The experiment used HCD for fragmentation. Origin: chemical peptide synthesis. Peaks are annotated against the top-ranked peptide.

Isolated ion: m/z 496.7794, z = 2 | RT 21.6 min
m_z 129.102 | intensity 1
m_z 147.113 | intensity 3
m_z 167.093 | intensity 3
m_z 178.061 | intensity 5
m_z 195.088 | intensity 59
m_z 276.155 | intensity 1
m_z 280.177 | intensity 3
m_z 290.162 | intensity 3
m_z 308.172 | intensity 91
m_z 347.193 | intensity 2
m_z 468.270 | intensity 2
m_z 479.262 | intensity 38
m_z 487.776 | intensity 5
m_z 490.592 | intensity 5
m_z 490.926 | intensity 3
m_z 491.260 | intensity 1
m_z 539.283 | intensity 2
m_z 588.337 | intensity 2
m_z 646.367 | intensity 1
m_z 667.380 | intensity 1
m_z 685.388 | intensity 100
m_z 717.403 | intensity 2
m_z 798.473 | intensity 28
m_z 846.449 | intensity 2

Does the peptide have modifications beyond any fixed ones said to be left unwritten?
The answer is no.

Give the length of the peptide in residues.
Peptide length = 10 residues.

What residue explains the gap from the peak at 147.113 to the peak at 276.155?
The difference is 129.042, which corresponds to glutamate (E), residue mass 129.043.

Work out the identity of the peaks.
129.102 is y1-H2O; 147.113 is y1; 167.093 is a2; 195.088 is b2; 276.155 is y2; 280.177 is a3; 290.162 is b3-H2O; 308.172 is b3; 347.193 is y3; 468.270 is y9^2+; 487.776 is precursor-H2O^2+; 539.283 is int(PGALAE); 588.337 is y6; 646.367 is b7; 667.380 is y7-H2O; 685.388 is y7; 717.403 is b8; 798.473 is y8; 846.449 is b9

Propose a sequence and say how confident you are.
GHLPGALAEK
Confidence: confident

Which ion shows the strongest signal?
m/z 685.388 is assigned as y7, that is, the last 7 residues (PGALAEK), charge 1+.

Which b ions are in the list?
b2, b3, b7, b8 and b9.

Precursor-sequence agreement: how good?
The calculated m/z equals 496.7798; accordingly, the error equals -0.8 ppm.

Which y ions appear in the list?
y1, y2, y3, y6, y7, y8 and y9.